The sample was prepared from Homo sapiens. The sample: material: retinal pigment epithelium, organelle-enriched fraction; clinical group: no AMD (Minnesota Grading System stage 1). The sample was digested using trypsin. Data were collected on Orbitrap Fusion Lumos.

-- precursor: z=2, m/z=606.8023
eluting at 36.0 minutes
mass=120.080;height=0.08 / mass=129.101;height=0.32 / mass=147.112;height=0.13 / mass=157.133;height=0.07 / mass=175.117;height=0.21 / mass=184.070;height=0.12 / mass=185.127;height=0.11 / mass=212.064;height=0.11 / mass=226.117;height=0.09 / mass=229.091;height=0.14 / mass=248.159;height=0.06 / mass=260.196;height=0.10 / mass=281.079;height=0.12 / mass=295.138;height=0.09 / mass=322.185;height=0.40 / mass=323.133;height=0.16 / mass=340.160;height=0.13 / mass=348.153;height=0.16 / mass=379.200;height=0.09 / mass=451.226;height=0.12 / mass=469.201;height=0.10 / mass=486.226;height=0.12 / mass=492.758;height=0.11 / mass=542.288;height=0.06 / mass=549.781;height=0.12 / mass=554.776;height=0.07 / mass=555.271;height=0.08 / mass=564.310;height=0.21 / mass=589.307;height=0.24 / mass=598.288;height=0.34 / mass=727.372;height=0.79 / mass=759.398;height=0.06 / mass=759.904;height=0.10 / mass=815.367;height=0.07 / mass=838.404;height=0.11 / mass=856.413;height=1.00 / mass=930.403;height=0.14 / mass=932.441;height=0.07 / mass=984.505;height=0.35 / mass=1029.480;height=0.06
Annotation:
* 175.12 = y1 +R
* 322.19 = y2 +F
* 451.23 = y3 +E
* 564.31 = y4 +L
* 727.37 = y5 +Y
* 856.41 = y6 +E
* 984.51 = y7 +K
* 492.76 = y7++
* 549.78 = y8++ +N
* 229.09 = b2 +NN
* 486.23 = b4 +KE
* 838.40 = y6-H2O
* 212.06 = b2-NH3
* 340.16 = b3-NH3
* 469.20 = b4-NH3
* 598.29 = prec-NH3++
* 120.08 = Imm-F
Candidate: NNKEYLEFR
Conf.: very strong
Not ruled out: none in contention
PTMs: none | Molecular formula: C54H81N15O17 | Monoisotopic mass: 1211.5935 Da | Matched intensity: 63% | Backbone bonds with an ion: 8 of 8 | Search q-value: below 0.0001 | Species: Homo sapiens | Order not shown by the fragments: none